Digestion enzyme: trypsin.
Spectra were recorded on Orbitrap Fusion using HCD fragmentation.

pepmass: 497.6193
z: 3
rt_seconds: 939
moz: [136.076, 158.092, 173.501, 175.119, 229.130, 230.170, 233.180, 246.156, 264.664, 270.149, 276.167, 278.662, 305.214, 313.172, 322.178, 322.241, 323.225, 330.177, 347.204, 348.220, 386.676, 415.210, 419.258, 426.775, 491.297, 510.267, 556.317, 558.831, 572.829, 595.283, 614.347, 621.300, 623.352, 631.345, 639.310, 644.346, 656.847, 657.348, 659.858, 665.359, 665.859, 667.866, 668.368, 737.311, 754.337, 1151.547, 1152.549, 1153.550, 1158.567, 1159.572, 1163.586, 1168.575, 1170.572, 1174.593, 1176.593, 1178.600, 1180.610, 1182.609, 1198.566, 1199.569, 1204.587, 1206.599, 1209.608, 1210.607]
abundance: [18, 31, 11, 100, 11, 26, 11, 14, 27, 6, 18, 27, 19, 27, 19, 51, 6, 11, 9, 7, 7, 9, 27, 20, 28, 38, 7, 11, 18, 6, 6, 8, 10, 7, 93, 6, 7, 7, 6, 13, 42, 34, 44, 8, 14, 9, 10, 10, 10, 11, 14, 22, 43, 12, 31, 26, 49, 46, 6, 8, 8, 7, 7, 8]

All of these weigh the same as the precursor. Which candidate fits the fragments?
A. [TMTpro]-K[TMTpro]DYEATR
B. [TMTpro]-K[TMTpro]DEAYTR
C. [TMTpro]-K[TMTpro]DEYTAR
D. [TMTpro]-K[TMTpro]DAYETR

Answer: C

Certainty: 99%
Interpreted peaks: 175.119: y1+ +R | 246.156: y2+ +A | 347.204: y3+ +T | 510.267: y4+ +Y | 639.310: y5+ +E | 754.337: y6+ +D | 426.775: b2++ +[TMTpro]-K[TMTpro]D | 491.297: b3++ +E | 572.829: b4++ +Y | 623.352: b5++ +T | 158.092: y1-NH3+ | 229.130: y2-NH3+ | 330.177: y3-NH3+ | 621.300: y5-H2O+ | 737.311: y6-NH3+ | 614.347: b5-H2O++ | 136.076: Y immonium | 305.214: cleaved tag